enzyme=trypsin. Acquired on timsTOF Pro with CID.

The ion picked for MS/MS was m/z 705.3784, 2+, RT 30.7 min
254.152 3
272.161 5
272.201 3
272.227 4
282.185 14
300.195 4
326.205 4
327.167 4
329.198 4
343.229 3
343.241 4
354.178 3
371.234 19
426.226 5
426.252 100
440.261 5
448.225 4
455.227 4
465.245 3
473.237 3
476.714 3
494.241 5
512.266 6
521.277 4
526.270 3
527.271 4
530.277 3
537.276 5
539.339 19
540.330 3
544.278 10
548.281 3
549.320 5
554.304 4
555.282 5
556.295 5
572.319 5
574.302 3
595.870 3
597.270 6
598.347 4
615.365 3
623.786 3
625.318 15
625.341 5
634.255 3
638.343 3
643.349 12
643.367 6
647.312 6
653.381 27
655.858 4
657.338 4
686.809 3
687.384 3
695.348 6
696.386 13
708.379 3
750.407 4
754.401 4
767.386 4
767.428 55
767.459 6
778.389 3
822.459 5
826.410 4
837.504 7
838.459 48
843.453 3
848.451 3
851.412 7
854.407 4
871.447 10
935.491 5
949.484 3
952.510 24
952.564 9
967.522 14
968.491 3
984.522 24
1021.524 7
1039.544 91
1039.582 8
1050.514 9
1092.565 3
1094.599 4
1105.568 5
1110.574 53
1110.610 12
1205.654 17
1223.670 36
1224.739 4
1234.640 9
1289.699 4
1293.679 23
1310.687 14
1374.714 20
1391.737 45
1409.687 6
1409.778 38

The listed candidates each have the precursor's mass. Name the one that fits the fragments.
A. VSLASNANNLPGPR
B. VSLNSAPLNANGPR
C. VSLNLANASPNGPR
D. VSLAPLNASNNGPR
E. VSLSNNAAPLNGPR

Answer: A

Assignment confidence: 0.99
Matched peaks: a3 (272.201) | b3-H2O (282.185) | b3 (300.195) | y3 (329.198) | a4 (343.241) | b4 (371.234) | y4 (426.252) | b5-H2O (440.261) | y5 (539.339) | b6-H2O (554.304) | b6-NH3 (555.282) | b6 (572.319) | b7-H2O (625.341) | b7 (643.349) | y6 (653.381) | y13++ (655.858) | p-H2O++ (696.386) | y7-NH3 (750.407) | y7 (767.428) | y8 (838.459) | b9-NH3 (854.407) | b9 (871.447) | y9-NH3 (935.491) | y9 (952.510) | b10 (984.522) | y10-H2O (1021.524) | y10 (1039.544) | y11-H2O (1092.565) | y11 (1110.574) | y12-H2O (1205.654) | y12 (1223.670) | y13-NH3 (1293.679) | y13 (1310.687)